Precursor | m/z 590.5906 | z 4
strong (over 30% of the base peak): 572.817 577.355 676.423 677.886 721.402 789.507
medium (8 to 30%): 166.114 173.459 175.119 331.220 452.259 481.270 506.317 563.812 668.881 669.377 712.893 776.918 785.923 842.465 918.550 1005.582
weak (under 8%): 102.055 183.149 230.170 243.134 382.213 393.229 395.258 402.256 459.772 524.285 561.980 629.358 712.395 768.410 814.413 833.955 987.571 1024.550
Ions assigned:
102.055 → imm E
166.114 → y2 2+
175.119 → y1
230.170 → tag ion
243.134 → int(LE)
331.220 → y2
382.213 → y7 3+
393.229 → b1
402.256 → y4 2+
452.259 → y9 3+
459.772 → y5 2+
481.270 → y10 3+
506.317 → b2
524.285 → y6 2+
561.980 → y12 3+
563.812 → y7-H2O 2+
572.817 → y7 2+
577.355 → b3
629.358 → y8 2+
668.881 → y9-H2O 2+
669.377 → y9-NH3 2+
676.423 → b4
677.886 → y9 2+
712.395 → y10-H2O 2+
712.893 → y10-NH3 2+
721.402 → y10 2+
776.918 → y11-H2O 2+
785.923 → y11 2+
789.507 → b5
814.413 → int(PEDK(+229.16)D)
833.955 → y12-NH3 2+
842.465 → y12 2+
918.550 → b6
987.571 → b7-H2O
1005.582 → b7
Peptide: (+229.16)-YLAVLESPIPEDK(+229.16)DRR (prob. 99%)
Elemental formula: C100[13C]8H177N25[15N]2O31 | Calculated mass: 2358.3313 Da | Explained intensity: 95% | Backbone bonds with an ion: 14 of 15 | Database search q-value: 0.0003 | Protein match: EF-hand domain-containing protein 1 (EFHC1, Q5JVL4) | Protein positions: 422-437 | Protein's organism: Homo sapiens | Order taken from the database: K13-D14

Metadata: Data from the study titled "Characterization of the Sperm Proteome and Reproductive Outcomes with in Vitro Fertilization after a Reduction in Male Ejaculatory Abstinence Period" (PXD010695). Origin (species): Homo sapiens. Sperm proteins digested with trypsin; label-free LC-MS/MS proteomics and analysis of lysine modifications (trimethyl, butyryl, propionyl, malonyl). The digest was prepared with trypsin. Spectra were acquired by HCD fragmentation; the instrument was Orbitrap Fusion.